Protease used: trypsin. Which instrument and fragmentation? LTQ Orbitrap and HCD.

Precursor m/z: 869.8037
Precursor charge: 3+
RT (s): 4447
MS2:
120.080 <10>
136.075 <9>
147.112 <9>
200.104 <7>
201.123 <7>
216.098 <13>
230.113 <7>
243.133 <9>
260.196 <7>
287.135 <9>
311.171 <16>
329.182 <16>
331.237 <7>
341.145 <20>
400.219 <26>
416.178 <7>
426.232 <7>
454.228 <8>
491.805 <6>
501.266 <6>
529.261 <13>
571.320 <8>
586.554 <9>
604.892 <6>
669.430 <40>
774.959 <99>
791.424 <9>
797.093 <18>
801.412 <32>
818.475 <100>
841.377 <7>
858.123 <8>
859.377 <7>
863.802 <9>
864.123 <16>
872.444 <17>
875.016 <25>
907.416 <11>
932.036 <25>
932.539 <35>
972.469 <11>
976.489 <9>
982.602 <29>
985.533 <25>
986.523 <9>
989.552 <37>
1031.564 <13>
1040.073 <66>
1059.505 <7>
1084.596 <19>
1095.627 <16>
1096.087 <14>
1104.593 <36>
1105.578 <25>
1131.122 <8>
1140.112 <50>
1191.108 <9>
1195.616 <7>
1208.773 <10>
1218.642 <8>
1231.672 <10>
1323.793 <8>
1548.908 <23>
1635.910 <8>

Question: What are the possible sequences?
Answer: LSQAETDNLSPQDLINAKPVAAAIK
Confidence in the match: high

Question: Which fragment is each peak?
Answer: 147.11 is y1 | 260.20 is y2 | 331.24 is y3 | 669.43 is y7 | 982.60 is y10 | 491.81 is y10 2+ | 1208.77 is y12 | 604.89 is y12 2+ | 1323.79 is y13 | 1548.91 is y15 | 774.96 is y15 2+ | 818.48 is y16 2+ | 875.02 is y17 2+ | 932.04 is y18 2+ | 989.55 is y19 2+ | 1040.07 is y20 2+ | 1104.59 is y21 2+ | 1140.11 is y22 2+ | 201.12 is b2 | 329.18 is b3 | 400.22 is b4 | 529.26 is b5 | 859.38 is b8 | 972.47 is b9 | 1059.51 is b10 | 1031.56 is y20-NH3 2+ | 1096.09 is y21-NH3 2+ | 1131.12 is y22-H2O 2+ | 1195.62 is y23-NH3 2+ | 311.17 is b3-H2O | 841.38 is b8-H2O | 501.27 is a5 | 863.80 is p-H2O 3+ | 864.12 is p-NH3 3+ | 200.10 is int QA | 216.10 is int SQ | 287.14 is int SQA | 341.15 is int PQD | 416.18 is int SQAE | 426.23 is int LSPQ | 454.23 is int PQDL | 932.54 is y18 2+ isotope
Probably mixed in: FMQTFVLAPEGSVANK, charge 2, m/z 869.94; its peaks: 801.41 is y8 | 872.44 is y9 | 985.53 is y10 | 1084.60 is y11 | 1231.67 is y12